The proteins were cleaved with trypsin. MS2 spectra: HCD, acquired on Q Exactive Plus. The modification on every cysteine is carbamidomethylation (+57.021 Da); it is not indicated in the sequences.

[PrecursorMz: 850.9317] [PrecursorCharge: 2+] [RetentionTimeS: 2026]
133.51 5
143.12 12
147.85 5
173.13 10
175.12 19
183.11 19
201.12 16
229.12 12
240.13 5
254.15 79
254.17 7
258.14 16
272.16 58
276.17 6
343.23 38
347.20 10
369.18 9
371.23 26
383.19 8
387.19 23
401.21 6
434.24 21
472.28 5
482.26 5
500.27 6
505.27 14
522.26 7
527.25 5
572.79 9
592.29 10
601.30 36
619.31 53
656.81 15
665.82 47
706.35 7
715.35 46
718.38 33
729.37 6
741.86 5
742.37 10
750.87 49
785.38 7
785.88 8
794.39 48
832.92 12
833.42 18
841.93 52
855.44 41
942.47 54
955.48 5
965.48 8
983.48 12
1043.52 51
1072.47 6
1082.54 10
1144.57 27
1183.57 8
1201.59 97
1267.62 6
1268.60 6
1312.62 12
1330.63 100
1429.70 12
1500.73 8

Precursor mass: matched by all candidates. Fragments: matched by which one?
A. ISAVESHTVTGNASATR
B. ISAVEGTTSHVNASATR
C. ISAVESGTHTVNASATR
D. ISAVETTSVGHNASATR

B - ISAVEGTTSHVNASATR. Matched b and y ions: 21 for A, 29 for B, 23 for C and 21 for D.

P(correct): 0.99
Ions assigned:
| m/z | ion |
|---|---|
| 175.12 | y1 |
| 276.17 | y2 |
| 347.20 | y3 |
| 434.24 | y4 |
| 505.27 | y5 |
| 619.31 | y6 |
| 718.38 | y7 |
| 855.44 | y8 |
| 942.47 | y9 |
| 1043.52 | y10 |
| 522.26 | y10(2+) |
| 1144.57 | y11 |
| 572.79 | y11(2+) |
| 1201.59 | y12 |
| 601.30 | y12(2+) |
| 1330.63 | y13 |
| 665.82 | y13(2+) |
| 1429.70 | y14 |
| 715.35 | y14(2+) |
| 1500.73 | y15 |
| 750.87 | y15(2+) |
| 794.39 | y16(2+) |
| 201.12 | b2 |
| 272.16 | b3 |
| 371.23 | b4 |
| 500.27 | b5 |
| 983.48 | b10 |
| 1082.54 | b11 |
| 1267.62 | b13 |
| 1183.57 | y12-18 |
| 592.29 | y12-18(2+) |
| 1312.62 | y13-18 |
| 656.81 | y13-18(2+) |
| 706.35 | y14-18(2+) |
| 741.86 | y15-18(2+) |
| 785.38 | y16-18(2+) |
| 183.11 | b2-18 |
| 254.15 | b3-18 |
| 482.26 | b5-18 |
| 173.13 | a2 |
| 343.23 | a4 |
| 472.28 | a5 |
| 955.48 | a10 |
| 841.93 | precursor-18(2+) |
| 229.12 | int VE |
| 240.13 | int SAV-18 |
| 258.14 | int SAV |
| 387.19 | int SAVE |
| 785.88 | y16-18(2+) isotope |